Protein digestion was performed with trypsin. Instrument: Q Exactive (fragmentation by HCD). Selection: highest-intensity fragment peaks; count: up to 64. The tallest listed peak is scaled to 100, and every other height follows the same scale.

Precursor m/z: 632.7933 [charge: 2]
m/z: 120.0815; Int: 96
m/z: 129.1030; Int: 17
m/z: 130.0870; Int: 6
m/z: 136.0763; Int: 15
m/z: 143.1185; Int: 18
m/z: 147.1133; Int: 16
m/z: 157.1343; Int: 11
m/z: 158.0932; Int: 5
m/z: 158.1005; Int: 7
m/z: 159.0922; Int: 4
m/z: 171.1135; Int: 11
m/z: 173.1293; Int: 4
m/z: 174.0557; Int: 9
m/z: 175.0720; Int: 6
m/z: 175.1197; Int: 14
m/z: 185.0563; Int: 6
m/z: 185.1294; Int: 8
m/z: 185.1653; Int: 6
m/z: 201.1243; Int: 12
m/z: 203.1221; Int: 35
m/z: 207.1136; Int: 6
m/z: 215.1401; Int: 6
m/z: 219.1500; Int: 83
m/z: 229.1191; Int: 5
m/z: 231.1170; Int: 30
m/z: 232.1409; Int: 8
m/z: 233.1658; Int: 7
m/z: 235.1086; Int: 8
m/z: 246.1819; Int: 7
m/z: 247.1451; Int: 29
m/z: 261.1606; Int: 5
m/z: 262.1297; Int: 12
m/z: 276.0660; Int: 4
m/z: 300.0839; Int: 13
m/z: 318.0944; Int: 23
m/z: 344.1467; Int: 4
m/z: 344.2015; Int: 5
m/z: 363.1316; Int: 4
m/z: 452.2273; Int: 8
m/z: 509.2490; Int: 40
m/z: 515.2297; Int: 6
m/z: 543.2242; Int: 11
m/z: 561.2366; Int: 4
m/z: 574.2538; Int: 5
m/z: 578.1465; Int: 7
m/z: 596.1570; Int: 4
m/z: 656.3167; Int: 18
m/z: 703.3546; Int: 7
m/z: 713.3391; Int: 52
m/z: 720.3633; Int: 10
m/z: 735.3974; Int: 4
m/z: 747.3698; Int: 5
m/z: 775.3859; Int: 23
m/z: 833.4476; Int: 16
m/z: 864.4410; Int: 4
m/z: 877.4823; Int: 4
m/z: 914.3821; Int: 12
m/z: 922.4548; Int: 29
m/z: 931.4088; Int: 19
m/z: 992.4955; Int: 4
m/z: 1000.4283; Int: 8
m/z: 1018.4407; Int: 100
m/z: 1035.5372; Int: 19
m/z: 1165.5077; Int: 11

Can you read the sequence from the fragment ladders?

The uncharged mass of the precursor at m/z 632.7933 (2+) is 1263.572 Da.

Take water plus a proton (19.018) as the start and read the y series from the C-terminus:
y1 175.1197: +156.1019 = R
y2 232.1409: +57.0212 = G
y4 452.2273: +220.0864 = a gap that fits G + Y (order open)
y5 509.2490: +57.0217 = G
y6 656.3167: +147.0677 = F
y7 713.3391: +57.0224 = G
y? 931.4088: +218.0697 = a gap that fits A + M(+15.99), or M + S (order open)
y? 1018.4407: +87.0319 = S
y? 1165.5077: +147.0670 = F
Spacing between the final y ion and MH+: 99.07 = V

Together the steps give VFS[218.0697]GFG[220.0864]GR, with each open stretch written as its mass.

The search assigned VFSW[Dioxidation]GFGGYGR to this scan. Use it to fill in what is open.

- W[Dioxidation]: calculated 218.069, observed 218.0697
- GY: calculated 220.085, observed 220.0864
The whole peptide comes to 1263.567 Da, against 1263.572 measured.

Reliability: 0.90
Assignments: {"y9": 1018.4407, "imm F": 120.0815, "a2": 219.1500, "y7": 713.3391, "y5": 509.2490, "b2": 247.1451, "y8": 931.4088, "y6": 656.3167, "imm Y": 136.0763, "y1": 175.1197, "y8-NH3": 914.3821, "y10": 1165.5077, "y4": 452.2273, "internal-FS": 235.1086, "y2": 232.1409, "y9-H2O": 1000.4283, "internal-FS-CO": 207.1136, "y10-H2O++": 574.2538, "y1-NH3": 158.0932, "imm W": 159.0922, "internal-SW[Dioxidation]G": 363.1316}